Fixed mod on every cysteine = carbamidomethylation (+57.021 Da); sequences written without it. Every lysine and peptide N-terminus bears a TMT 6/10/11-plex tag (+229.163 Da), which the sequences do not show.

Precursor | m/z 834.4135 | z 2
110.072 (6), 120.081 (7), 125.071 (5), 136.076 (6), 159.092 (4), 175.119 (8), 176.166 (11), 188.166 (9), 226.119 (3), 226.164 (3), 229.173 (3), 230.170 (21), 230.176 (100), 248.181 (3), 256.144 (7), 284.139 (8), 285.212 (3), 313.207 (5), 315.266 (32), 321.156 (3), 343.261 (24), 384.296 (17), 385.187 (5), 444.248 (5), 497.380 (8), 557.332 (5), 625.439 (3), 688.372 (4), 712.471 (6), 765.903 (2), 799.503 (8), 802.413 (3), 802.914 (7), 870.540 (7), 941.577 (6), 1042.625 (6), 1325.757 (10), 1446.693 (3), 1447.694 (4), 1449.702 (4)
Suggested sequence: M[Oxidation]MLMSTATAFYR (confidence 35%) or MMLM[Oxidation]STATAFYR (confidence 15%) or MM[Oxidation]LMSTATAFYR (confidence 10%)
Observed mass: 1666.812 Da
Marked peaks (top candidate): 120.081 (immonium F), 136.076 (immonium Y), 175.119 (y1), 230.170 (tag ion), 321.156 (y2-NH3), 444.248 (b2-CH4SO), 557.332 (b3-CH4SO), 688.372 (b4-CH4SO), 802.413 (prec-CH4SO++)

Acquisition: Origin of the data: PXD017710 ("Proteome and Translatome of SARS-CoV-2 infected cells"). Sample origin: Homo sapiens. Sample details: run type: fraction series; material: cells; fraction: 8. Protease used: trypsin. MS2 spectra: HCD, acquired on Q Exactive HF.